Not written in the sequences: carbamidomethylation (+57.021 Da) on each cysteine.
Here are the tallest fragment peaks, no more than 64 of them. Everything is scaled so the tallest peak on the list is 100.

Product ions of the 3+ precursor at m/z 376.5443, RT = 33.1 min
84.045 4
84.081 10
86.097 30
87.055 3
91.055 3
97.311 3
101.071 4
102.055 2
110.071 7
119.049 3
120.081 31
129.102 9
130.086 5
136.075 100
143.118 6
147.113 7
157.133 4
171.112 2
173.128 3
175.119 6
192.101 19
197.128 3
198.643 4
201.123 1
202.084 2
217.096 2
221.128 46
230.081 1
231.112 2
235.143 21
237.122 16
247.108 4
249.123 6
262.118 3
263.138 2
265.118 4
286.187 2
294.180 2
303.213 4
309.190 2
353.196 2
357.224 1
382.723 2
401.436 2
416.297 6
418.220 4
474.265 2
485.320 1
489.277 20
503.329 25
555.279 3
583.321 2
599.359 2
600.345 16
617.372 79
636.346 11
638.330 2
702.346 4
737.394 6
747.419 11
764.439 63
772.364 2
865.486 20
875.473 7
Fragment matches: K-17 immonium 84.081; L/I immonium 86.097; N immonium 87.055; F immonium 120.081; y1-18 129.102; y1-17 130.086; Y immonium 136.075; y1 147.113; internal-SI-28 173.128; internal-SI 201.123; internal-TF-28 221.128; internal-TF-18 231.112; a2 235.143; internal-YT-28 237.122; internal-YT-18 247.108; internal-TF 249.123; internal-FN 262.118; b2 263.138; internal-YT 265.118; y2-17 286.187; y2 303.213; y5(2+) 309.190; internal-SIR 357.224; y6(2+) 382.723; y3 416.297; y4-18 485.320; y4 503.329; y5-18 599.359; y5-17 600.345; y5 617.372; y6-17 747.419; y6 764.439; y7 865.486
Peptide call: VYTFNSIRK
Confidence in the match: 0.99
Calculated mass: 1126.6135 Da
Mass error: -2.1 ppm
Intensity explained: 79%
Cleavages seen: 7 of 8
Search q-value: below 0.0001
Precursor neutral mass: 1126.611 Da
Residues whose order the peaks leave open: V1-Y2

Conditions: Source organism: Schistosoma mansoni. Protein cleavage by trypsin. Source instrument: Q Exactive HF.